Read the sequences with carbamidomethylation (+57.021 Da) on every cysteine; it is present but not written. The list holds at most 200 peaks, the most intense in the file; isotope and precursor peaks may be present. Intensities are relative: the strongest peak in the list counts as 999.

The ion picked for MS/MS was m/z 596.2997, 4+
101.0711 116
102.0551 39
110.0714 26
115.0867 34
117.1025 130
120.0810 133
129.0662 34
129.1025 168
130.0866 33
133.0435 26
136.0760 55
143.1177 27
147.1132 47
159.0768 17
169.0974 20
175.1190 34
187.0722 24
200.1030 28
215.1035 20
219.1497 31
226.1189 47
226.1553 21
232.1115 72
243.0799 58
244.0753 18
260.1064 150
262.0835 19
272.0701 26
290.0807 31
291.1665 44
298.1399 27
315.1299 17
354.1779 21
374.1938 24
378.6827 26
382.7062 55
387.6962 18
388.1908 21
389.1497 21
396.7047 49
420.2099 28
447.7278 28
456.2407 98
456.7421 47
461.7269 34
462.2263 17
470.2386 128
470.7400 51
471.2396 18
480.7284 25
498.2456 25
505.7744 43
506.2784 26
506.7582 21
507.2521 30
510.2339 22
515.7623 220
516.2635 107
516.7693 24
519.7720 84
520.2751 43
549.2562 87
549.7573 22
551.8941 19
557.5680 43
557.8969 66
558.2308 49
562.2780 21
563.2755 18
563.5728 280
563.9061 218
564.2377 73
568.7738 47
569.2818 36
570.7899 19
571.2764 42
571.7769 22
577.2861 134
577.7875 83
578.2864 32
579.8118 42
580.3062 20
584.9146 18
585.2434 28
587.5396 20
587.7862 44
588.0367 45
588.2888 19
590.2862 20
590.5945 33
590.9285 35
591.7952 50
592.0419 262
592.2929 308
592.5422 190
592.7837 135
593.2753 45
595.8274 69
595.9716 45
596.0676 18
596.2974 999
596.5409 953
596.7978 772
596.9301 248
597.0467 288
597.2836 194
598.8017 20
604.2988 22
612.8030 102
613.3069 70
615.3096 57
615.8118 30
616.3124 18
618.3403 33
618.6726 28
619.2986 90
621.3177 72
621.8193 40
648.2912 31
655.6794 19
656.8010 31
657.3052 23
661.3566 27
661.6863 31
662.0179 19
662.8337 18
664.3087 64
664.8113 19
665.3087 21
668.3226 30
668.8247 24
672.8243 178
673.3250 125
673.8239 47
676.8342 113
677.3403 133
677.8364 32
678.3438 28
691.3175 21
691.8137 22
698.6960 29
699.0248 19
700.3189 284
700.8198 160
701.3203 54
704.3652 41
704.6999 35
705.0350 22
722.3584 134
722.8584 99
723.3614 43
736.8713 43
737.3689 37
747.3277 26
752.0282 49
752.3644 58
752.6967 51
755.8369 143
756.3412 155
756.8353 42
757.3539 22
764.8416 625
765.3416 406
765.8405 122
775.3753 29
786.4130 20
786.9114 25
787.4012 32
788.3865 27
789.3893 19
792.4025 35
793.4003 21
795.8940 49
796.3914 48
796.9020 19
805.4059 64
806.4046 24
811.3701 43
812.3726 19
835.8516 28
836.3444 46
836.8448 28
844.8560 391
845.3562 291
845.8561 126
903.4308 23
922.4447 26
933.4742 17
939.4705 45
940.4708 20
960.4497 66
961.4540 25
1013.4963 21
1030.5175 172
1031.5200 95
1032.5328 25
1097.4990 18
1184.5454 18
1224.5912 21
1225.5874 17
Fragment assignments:
immonium Q	101.0711
immonium E	102.0551
b2-H2O^2	120.0810
y1-H2O	129.1025
y1-NH3	130.0866
immonium Y	136.0760
y1	147.1132
y3	291.1665
internal DAQ	315.1299
internal QPQ	354.1779
b6-H2O^2	387.6962
b6-NH3^2	388.1908
b6^2	396.7047
y4	420.2099
b7-NH3^2	461.7269
b7-NH3^2 iso1	462.2263
b7^2	470.2386
b7^2 iso1	470.7400
b7^2 iso2	471.2396
y9-H2O^2	506.7582
y9-NH3^2	507.2521
y9^2	515.7623
y9^2 iso1	516.2635
y9^2 iso2	516.7693
b8^2	519.7720
b8^2 iso1	520.2751
y5	549.2562
b9-NH3^2	568.7738
y10-H2O^2	570.7899
y10-NH3^2	571.2764
y10-NH3^2 iso1	571.7769
b9^2	577.2861
b9^2 iso1	577.7875
b9^2 iso2	578.2864
prec-H2O^4	591.7952
prec-NH3^4	592.0419
prec-NH3^4 iso1	592.2929
prec-NH3^4 iso2	592.5422
prec^4	596.2974
b10^2	612.8030
b10^2 iso1	613.3069
y11^2	615.3096
y11^2 iso1	615.8118
y11^2 iso2	616.3124
y12-NH3^2	664.3087
y12-NH3^2 iso1	664.8113
y12-NH3^2 iso2	665.3087
b11-NH3^2	668.3226
b11-NH3^2 iso1	668.8247
y12^2	672.8243
y12^2 iso1	673.3250
y12^2 iso2	673.8239
b11^2	676.8342
b11^2 iso1	677.3403
b11^2 iso2	677.8364
b11^2 iso3	678.3438
y13^2	722.3584
y13^2 iso1	722.8584
y13^2 iso2	723.3614
y19^3	752.0282
y19^3 iso1	752.3644
y19^3 iso2	752.6967
b6-NH3	775.3753
y7-H2O	787.4012
y7-NH3	788.3865
y7-NH3 iso1	789.3893
b6	792.4025
b6 iso1	793.4003
y14^2	795.8940
y14^2 iso1	796.3914
y7	805.4059
y7 iso1	806.4046
b7-NH3	922.4447
b7	939.4705
b7 iso1	940.4708
y9-NH3	1013.4963
y9	1030.5175
y9 iso1	1031.5200
b10	1224.5912
b10 iso1	1225.5874
Sequences that fit:
- KQRESYFVDAQPQQKEEGSK - 0.99
Formula: C102H160N30O36 | Calculated monoisotopic mass: 2381.1612 Da | Error: +3.6 ppm | Explained intensity: 40% | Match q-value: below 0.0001 | Residues whose order the peaks leave open: Q2-Y6, P12-Q13, Q14-K15, G18-S19
Looks chimeric with: VCESQSHGFHGLCNR (3+), giving y1 175.1190, b2 260.1064, b3 389.1497, y4 562.2780, y5 619.2986, y7 903.4308, y8 960.4497, y10 1184.5454

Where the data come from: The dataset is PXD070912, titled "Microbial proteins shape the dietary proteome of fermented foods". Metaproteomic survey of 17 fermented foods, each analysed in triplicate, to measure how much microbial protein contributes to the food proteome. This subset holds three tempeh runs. The sample: material: tempeh; extract: SDS lysate, S-Trap tryptic peptides. The digestion used trypsin. The spectra come from Orbitrap Exploris 480, and fragmentation was by HCD.